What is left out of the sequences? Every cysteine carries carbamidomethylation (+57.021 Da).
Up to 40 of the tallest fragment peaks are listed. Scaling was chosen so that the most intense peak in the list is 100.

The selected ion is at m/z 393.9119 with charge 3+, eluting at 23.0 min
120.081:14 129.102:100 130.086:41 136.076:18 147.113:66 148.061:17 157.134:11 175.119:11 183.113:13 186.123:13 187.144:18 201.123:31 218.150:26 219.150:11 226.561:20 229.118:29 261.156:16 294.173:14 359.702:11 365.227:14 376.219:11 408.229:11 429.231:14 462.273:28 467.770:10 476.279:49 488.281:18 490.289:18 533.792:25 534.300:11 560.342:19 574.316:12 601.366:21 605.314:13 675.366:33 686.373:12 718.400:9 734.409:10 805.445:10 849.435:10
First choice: KVHLLNTINK (probable, 90%)
Formula: C53H94N16O14 | Intensity explained: 29% | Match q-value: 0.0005 | Source protein: ATPase (Ferpe_0159, H9U9W9) | Residues the ladder does not order: K1-H3, L4-I8
Annotated peaks: 129.10: y1-18; 130.09: y1-17; 147.11: y1; 261.16: y2; 365.23: b3; 467.77: y8-18^2

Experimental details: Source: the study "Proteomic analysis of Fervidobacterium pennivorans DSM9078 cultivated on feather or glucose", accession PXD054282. Sample: Fervidobacterium pennivorans DSM 9078. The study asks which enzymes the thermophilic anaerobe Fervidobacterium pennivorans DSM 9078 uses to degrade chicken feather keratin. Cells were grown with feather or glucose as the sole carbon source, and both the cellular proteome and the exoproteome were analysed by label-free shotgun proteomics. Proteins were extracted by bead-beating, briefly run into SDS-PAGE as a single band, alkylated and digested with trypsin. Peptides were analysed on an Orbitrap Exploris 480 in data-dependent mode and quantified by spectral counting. Protein digestion was performed with trypsin. The mass spectrometer was Orbitrap Exploris 480.